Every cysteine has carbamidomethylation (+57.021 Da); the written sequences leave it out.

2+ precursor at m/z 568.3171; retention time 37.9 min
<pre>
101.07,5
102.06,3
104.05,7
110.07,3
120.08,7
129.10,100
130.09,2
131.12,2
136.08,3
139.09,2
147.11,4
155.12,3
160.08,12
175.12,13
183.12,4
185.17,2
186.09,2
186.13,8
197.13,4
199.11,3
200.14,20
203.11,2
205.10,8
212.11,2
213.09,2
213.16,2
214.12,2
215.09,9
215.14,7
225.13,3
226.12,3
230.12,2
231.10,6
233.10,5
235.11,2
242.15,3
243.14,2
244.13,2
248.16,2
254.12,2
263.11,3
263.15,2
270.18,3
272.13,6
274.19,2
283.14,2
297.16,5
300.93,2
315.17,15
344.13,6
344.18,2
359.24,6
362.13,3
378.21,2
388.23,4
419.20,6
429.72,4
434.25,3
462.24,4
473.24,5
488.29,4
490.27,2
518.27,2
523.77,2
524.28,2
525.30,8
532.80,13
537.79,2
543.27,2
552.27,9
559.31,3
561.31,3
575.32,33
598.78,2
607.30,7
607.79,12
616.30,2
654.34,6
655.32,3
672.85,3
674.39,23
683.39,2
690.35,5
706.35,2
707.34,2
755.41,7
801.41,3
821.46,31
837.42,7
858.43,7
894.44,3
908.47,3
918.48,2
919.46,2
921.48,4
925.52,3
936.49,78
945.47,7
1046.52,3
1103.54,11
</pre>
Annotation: 936.49 y8, 575.32 y5, 821.46 y7, 674.39 y6, 200.14 b2, 315.17 b3, 175.12 y1, 532.80 y9++, 120.08 immonium F, 359.24 y3, 297.16 b3-H2O, 462.24 b4, 183.12 b2-NH3, 488.29 y4, 434.25 a4, 102.06 immonium E, 561.31 b5, 559.31 p-H2O++, 490.27 int(KDFV), 524.28 y9-NH3++, 919.46 y8-NH3, 918.48 y8-H2O
Best candidate: AKDFVSEAIR (prob. 99%)
Modifications: none
Precursor mass error: +14.4 ppm
Backbone bonds with an ion: 8 of 9
Order not shown by the fragments: A8-I9
Probable co-eluting peptide: MTELQGTSGFEHNVR (3+, m/z 569.28): 233.10 b2, 274.19 y2, 388.23 y3, 525.30 y4, 654.34 y5, 801.41 y6, 858.43 y7, 945.47 y8, 1046.52 y9, 1103.54 y10

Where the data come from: Recorded for this sample: material: bacterial cells; medium: meat simulation medium; time: exponential growth phase. Digestion enzyme: trypsin. Recorded with HCD fragmentation (instrument: Q Exactive HF-X).